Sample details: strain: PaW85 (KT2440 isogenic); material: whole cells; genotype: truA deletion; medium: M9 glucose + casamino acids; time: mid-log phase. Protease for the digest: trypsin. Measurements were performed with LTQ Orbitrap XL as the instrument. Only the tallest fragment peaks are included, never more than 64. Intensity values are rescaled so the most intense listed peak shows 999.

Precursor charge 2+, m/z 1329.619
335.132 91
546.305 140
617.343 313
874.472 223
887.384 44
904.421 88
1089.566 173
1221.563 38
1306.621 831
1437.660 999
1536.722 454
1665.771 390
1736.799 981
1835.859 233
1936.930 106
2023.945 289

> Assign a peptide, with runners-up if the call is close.
NYGATQSTVAEVMGC(cam)SQGTVANWVK
Estimated probability: 99%

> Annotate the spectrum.
m/z 546.305: y4
m/z 617.343: y5
m/z 874.472: y8
m/z 1089.566: y10
m/z 1306.621: y12
m/z 1437.660: y13
m/z 1536.722: y14
m/z 1665.771: y15
m/z 1736.799: y16
m/z 1835.859: y17
m/z 1936.930: y18
m/z 2023.945: y19
m/z 335.132: b3
m/z 1221.563: b12
m/z 904.421: b9-H2O

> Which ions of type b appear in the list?
b3 and b12.